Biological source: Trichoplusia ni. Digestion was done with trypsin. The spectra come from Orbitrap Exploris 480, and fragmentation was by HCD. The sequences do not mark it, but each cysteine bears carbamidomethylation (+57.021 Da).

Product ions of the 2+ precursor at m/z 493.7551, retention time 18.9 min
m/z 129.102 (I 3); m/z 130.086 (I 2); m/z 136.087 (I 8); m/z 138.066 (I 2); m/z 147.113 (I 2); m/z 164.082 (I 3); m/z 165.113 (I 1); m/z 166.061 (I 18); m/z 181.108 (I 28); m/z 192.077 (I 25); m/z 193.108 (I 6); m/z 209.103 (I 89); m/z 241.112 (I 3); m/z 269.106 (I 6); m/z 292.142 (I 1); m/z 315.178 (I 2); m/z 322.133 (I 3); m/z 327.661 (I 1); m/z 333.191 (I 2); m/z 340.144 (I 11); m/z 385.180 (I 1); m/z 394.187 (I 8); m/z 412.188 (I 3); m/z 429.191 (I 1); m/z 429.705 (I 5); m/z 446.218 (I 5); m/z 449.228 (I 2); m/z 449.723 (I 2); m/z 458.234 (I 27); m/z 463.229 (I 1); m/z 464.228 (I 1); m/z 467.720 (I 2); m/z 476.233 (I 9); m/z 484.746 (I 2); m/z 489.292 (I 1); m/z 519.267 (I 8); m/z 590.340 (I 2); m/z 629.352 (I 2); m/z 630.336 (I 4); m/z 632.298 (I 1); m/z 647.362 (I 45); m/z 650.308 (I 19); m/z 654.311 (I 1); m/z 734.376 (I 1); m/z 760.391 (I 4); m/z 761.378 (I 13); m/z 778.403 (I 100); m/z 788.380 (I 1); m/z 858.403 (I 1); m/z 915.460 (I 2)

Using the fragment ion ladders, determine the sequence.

The precursor is at m/z 493.7551, its charge is 2+, and its neutral mass is 985.496 Da.

Reading the y ions from the C-terminus, with water plus a proton (19.018) as the start:
y1 147.113: +128.095 = K
y2 333.191: +186.078 = W
y3 489.292: +156.101 = R
y4 590.340: +101.048 = T
y5 647.362: +57.022 = G
y6 778.403: +131.041 = M
y7 915.460: +137.057 = H
Remaining mass between the last y ion and MH+: 71.04 = A

Reading the b ions from the N-terminus, with a proton (1.007) as the start:
b2 209.103: +208.096 = a gap, perhaps A + H
b3 340.144: +131.041 = M
b? 654.311: +314.167 = a gap, perhaps K + W
The whole peptide (MH+ - H2O) lies 314.18 above the last b ion, matching a gap, perhaps K + W

The assignment is AHMGTRWK, and calculation gives its mass as 985.492 Da.

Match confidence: 99%
Interpreted peaks: 147.113 [y1], 333.191 [y2], 489.292 [y3], 590.340 [y4], 647.362 [y5], 778.403 [y6], 915.460 [y7], 458.234 [y7^2], 209.103 [b2], 340.144 [b3], 654.311 [b6], 327.661 [b6^2], 129.102 [y1-H2O], 130.086 [y1-NH3], 629.352 [y5-H2O], 630.336 [y5-NH3], 315.178 [y5-H2O^2], 760.391 [y6-H2O], 761.378 [y6-NH3], 449.228 [y7-H2O^2], 449.723 [y7-NH3^2], 322.133 [b3-H2O], 412.188 [b7-NH3^2], 181.108 [a2], 484.746 [precursor-H2O^2], 241.112 [int. HM-CO], 269.106 [int. HM], 446.218 [int. MGTR]